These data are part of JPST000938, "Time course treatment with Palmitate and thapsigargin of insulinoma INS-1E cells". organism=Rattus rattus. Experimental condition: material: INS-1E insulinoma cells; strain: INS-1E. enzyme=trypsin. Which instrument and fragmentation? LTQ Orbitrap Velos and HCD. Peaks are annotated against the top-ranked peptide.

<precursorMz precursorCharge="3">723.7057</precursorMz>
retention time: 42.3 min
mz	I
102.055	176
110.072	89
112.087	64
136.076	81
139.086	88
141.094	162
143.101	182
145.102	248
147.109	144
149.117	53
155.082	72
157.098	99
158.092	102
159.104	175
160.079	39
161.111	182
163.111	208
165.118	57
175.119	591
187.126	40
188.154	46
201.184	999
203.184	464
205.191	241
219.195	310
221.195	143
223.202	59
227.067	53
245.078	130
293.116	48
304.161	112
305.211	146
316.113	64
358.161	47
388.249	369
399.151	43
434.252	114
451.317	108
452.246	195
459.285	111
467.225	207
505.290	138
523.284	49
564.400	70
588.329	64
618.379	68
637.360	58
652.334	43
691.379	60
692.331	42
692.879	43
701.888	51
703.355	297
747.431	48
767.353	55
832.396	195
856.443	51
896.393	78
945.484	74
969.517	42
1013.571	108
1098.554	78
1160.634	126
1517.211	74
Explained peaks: 102.06 imm. E, 112.09 imm. R-NH3, 136.08 imm. Y, 158.09 y1-NH3, 175.12 y1, 304.16 y2, 305.21 cleaved tag, 316.11 internal-AED, 358.16 internal-DEL, 452.25 b1, 459.29 b2-CH4SO, 467.23 y3, 523.28 b2, 588.33 b3-CH4SO, 637.36 y7^2, 652.33 b3, 692.88 y8-H2O^2, 701.89 y8^2, 703.36 b4-CH4SO, 767.35 b4, 832.40 b5-CH4SO, 896.39 b5, 945.48 b6-CH4SO, 1013.57 y5, 1160.63 y6
Plausible peptides: {"[+304.2054]-M[+15.9949]AEDELFNK[+304.2054]YER": "99%"}
Mods: an iTRAQ 8-plex tag on the N-terminus, oxidation on M1 and an iTRAQ 8-plex tag on K9; Elemental formula: C81[13C]14H149N23[15N]2O30S; Theoretical neutral mass: 2168.1033 Da; Mass error: -3.7 ppm; Share of listed intensity explained: 36%; Bond coverage: 10 of 11; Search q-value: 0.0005; Observed mass: 2168.095 Da; Order taken from the database: N8-K9